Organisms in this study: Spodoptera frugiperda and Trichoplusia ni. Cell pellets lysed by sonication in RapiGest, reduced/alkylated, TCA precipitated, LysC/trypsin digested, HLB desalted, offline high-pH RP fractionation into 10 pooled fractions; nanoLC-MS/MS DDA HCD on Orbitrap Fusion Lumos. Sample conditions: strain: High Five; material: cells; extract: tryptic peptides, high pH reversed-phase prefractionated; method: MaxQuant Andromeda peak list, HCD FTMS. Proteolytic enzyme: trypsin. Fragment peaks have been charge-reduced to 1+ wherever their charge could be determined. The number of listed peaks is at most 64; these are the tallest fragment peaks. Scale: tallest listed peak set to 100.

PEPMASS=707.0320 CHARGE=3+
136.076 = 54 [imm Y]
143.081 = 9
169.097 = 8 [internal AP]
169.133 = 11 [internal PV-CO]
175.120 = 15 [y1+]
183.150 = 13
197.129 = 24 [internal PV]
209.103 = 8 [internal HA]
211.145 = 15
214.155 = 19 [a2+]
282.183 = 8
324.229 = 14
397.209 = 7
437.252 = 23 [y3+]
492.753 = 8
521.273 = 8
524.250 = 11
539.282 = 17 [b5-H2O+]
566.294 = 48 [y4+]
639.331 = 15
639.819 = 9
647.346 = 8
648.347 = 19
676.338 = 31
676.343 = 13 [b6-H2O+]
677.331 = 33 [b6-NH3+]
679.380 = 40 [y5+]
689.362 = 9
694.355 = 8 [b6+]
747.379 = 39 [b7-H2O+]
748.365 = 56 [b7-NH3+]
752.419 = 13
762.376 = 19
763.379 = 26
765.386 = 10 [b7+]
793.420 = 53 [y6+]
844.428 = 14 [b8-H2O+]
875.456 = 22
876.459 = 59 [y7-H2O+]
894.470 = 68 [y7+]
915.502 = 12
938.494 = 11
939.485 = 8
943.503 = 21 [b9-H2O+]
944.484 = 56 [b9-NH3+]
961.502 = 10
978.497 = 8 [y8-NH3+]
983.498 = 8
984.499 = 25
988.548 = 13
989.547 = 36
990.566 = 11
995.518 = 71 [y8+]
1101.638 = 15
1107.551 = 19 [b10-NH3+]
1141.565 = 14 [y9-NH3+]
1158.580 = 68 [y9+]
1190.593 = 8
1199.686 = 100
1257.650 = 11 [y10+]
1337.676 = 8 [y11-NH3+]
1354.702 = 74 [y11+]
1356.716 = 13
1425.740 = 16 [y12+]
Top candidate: QLESVHAPVYTTNLEYVR (99%)
PTMs: none
Elemental formula: C95H147N25O30
Matched intensity: 65%
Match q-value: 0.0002
Protein: Sulfhydryl oxidase (LOC113493962, A0A7E5VHU5)
Position in protein: 381-398
Organism: Trichoplusia ni
Observed mass: 2118.074 Da